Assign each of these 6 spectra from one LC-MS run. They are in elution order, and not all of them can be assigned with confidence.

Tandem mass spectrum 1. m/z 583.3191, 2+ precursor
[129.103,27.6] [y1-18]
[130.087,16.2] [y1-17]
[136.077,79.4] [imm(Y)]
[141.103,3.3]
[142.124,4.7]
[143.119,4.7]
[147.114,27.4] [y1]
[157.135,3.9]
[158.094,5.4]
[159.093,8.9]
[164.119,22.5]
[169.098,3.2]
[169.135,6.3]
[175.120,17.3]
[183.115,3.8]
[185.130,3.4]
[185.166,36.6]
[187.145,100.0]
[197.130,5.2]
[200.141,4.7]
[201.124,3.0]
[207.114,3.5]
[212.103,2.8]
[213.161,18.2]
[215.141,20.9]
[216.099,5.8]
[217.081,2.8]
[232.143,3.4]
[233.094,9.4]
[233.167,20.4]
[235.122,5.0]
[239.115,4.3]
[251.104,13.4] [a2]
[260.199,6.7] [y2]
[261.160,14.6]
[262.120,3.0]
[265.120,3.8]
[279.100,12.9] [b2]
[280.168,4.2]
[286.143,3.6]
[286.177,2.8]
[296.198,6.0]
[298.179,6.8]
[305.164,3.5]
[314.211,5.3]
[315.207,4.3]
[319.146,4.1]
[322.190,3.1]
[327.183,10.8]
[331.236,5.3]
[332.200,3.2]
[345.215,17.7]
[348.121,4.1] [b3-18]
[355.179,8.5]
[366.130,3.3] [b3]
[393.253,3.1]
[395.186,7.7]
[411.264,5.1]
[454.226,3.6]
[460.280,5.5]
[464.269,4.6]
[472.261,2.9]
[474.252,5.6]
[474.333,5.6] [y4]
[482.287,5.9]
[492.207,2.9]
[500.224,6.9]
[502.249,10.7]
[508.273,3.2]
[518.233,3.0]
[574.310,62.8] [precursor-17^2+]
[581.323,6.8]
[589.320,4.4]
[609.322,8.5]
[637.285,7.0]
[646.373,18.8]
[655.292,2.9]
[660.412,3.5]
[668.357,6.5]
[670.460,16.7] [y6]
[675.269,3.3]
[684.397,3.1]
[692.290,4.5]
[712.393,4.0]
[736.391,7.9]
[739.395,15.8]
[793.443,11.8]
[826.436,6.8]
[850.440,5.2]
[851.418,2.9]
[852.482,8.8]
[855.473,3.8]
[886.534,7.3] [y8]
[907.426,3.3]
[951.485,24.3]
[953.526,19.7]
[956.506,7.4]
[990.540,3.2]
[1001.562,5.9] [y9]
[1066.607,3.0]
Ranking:
1) YDSEPVTLLK isolated at M+1 (0.85)

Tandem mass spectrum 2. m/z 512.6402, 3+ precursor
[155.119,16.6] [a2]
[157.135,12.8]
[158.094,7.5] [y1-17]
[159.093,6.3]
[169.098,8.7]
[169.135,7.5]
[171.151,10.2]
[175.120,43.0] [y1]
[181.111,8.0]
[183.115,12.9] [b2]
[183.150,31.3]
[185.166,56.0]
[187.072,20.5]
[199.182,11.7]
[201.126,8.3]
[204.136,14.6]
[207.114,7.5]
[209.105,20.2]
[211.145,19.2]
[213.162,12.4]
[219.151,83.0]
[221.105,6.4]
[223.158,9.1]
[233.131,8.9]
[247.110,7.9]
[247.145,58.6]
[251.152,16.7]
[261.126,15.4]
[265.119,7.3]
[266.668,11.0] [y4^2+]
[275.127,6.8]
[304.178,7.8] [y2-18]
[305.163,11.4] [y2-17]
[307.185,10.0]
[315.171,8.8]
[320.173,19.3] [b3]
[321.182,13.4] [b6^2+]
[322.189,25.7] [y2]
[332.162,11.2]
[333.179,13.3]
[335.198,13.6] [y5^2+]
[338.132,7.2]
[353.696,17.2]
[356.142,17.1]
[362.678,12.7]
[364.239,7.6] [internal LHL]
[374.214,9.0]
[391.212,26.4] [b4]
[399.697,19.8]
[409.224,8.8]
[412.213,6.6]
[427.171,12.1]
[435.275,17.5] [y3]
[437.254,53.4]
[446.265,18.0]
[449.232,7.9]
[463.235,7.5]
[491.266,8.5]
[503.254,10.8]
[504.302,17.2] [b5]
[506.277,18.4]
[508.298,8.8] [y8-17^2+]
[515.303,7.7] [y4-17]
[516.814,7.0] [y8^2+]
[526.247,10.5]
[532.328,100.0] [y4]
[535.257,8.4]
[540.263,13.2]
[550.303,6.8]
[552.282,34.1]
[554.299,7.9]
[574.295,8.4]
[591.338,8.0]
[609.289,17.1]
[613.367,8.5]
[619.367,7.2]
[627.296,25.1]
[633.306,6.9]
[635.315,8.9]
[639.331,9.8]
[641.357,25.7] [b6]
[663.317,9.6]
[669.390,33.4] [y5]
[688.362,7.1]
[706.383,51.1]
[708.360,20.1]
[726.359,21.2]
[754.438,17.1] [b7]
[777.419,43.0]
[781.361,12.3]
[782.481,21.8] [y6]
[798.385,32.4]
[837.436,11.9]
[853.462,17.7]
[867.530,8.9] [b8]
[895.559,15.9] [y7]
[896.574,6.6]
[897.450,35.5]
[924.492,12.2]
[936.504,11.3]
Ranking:
1) (+26)-VGHALHLLHPIFR (0.85)
Error: +6.7 ppm

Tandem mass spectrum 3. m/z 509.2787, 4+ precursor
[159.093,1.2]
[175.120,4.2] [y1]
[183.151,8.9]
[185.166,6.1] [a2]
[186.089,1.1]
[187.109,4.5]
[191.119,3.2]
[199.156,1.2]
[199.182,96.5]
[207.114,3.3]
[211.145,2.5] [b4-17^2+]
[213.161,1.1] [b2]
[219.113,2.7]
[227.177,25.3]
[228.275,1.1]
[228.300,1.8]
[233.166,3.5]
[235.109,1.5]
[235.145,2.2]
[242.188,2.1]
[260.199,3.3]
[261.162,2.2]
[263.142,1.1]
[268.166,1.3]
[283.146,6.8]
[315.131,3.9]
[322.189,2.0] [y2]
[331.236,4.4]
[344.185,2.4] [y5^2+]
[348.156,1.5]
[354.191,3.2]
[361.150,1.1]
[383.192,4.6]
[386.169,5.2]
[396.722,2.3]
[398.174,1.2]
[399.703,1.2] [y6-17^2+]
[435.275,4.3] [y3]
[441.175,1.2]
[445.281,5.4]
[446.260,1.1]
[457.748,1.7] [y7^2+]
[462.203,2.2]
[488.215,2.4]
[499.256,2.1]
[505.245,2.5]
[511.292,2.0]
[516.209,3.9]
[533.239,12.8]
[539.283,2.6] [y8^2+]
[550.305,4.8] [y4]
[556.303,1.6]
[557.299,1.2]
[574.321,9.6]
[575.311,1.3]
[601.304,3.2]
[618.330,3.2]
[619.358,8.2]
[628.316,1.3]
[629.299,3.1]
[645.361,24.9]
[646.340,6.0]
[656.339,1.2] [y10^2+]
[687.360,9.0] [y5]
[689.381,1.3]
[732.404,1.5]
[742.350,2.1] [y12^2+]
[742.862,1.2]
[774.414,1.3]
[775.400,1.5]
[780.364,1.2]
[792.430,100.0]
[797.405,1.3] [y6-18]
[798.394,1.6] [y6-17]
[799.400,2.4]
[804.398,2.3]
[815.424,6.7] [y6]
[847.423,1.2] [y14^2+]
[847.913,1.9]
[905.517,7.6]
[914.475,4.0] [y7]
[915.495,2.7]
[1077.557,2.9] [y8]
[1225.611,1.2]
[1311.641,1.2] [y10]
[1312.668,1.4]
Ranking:
1) VLKPLGDSFYVQHDIFR (0.90)
Error: +6.0 ppm

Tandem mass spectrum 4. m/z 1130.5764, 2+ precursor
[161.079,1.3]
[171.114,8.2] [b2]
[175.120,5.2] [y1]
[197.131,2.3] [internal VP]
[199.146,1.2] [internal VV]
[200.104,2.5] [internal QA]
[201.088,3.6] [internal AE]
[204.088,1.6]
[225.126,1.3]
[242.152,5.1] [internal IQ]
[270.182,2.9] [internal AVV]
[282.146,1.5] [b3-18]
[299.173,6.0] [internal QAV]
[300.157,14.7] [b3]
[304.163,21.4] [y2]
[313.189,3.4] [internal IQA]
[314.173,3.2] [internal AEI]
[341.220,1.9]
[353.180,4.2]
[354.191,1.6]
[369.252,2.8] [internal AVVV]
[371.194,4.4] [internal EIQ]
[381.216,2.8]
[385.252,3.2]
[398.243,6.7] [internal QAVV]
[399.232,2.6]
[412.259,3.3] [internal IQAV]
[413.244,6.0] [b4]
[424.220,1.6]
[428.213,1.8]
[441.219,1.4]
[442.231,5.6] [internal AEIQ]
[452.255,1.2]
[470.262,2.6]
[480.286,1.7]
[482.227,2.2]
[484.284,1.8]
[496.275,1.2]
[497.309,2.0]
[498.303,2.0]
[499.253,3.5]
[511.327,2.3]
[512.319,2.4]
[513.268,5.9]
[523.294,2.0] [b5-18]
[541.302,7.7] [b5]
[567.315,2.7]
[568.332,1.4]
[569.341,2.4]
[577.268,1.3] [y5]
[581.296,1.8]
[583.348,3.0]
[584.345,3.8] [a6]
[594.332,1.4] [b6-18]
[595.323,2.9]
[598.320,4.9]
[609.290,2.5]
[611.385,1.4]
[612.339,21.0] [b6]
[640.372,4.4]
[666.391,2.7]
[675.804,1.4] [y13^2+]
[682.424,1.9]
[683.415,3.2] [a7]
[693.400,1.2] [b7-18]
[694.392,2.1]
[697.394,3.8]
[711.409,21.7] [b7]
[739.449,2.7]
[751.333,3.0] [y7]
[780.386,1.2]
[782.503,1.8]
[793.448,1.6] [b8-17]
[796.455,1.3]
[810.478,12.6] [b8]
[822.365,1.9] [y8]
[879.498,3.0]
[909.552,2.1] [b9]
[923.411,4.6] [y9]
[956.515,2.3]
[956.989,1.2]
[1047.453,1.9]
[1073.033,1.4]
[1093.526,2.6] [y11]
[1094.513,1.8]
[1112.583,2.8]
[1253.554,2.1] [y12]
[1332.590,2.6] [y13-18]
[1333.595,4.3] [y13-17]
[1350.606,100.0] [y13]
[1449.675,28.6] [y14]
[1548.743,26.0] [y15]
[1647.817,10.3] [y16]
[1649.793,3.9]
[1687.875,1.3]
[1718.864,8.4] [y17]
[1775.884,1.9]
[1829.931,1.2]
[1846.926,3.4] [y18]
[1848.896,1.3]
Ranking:
1) VAEIQAVVVPC(cam)GITASSSADER isolated at M+1 (0.99)

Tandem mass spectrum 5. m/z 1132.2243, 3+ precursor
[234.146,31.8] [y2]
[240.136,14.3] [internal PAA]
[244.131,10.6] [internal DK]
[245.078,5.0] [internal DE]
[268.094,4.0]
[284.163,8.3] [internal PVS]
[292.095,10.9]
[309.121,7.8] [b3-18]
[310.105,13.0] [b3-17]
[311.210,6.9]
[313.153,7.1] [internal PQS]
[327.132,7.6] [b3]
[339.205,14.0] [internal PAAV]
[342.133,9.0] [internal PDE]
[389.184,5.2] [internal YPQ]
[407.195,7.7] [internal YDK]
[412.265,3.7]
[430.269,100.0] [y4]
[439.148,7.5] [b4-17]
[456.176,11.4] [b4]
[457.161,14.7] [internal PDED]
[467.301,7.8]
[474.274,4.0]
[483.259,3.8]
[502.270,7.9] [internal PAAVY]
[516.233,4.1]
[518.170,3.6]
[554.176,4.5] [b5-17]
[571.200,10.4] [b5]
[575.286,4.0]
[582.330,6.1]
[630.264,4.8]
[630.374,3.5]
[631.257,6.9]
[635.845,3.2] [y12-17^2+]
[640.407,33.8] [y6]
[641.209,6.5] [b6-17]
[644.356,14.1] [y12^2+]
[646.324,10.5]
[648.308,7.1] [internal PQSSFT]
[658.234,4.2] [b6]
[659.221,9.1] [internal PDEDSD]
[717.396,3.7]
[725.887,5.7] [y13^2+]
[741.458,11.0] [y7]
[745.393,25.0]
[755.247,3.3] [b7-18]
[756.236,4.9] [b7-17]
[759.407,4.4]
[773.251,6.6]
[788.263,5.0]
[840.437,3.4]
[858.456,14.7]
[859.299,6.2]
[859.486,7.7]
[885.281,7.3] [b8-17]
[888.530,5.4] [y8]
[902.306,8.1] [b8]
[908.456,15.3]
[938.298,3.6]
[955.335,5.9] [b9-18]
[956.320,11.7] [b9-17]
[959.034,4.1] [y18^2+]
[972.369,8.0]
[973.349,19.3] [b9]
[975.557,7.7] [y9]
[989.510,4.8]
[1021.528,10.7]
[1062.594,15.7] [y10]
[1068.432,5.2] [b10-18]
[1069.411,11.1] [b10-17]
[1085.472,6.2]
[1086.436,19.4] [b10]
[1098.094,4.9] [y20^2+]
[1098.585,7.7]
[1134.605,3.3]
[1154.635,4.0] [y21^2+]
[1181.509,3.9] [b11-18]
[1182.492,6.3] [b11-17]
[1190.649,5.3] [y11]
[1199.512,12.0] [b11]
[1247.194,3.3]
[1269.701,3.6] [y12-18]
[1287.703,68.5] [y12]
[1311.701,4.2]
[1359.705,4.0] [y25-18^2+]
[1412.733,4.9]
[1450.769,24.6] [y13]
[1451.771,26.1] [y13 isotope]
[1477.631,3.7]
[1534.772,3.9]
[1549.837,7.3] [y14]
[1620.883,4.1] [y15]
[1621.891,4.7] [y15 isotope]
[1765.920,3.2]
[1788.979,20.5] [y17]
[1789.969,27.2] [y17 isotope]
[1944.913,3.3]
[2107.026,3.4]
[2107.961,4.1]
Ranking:
1) NPDEDSDEALIYDKPAAVYPQSSFTPIPVSK isolated at M+1 (0.99)

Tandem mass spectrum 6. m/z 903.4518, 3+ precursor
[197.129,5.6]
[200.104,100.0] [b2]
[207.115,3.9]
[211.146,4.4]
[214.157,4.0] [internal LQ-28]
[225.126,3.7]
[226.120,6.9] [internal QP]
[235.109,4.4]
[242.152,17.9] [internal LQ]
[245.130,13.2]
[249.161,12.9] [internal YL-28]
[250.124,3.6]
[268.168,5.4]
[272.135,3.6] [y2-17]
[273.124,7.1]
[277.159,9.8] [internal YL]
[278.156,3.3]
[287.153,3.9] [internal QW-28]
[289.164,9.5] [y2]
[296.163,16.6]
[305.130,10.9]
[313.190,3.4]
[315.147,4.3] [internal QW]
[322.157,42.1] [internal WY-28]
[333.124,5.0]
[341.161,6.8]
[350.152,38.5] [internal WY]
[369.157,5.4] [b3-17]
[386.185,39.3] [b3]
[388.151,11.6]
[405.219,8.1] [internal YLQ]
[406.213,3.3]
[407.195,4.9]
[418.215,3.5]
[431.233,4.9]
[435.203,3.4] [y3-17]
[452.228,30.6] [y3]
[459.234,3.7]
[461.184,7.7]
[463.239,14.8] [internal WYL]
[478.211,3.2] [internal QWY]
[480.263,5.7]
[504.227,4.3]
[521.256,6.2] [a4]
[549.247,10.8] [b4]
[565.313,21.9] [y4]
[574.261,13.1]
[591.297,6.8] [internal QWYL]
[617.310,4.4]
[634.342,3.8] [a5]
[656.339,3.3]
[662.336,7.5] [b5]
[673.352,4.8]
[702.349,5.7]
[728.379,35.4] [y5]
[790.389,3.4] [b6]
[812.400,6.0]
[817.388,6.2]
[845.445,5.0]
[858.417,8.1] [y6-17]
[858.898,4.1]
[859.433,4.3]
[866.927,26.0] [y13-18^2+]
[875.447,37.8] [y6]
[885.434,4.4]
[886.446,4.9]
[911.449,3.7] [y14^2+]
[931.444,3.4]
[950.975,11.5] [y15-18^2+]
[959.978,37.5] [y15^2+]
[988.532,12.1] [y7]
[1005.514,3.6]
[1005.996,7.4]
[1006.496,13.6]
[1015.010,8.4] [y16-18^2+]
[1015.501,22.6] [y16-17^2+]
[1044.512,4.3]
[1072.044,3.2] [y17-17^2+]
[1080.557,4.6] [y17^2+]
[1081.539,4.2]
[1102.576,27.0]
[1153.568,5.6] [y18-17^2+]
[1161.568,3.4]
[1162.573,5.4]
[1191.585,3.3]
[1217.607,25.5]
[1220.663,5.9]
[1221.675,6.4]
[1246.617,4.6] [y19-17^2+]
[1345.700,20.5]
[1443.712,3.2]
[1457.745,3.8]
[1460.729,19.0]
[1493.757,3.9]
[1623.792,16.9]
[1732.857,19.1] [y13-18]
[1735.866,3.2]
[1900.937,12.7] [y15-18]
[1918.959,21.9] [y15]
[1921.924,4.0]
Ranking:
1) AQWYLQPAK(fo)YDNDVLFYIYNR (0.40)

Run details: Organism(s): Bombyx mori. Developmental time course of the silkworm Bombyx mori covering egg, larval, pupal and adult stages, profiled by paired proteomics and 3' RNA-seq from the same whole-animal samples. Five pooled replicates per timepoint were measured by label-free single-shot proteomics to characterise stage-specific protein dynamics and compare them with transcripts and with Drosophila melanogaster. Conditions of this sample: material: whole animal; time: egg, freshly laid (white); stage: egg. Digestion was done with trypsin. Mass spectrometer: Orbitrap Exploris 480. Fragmentation method: HCD.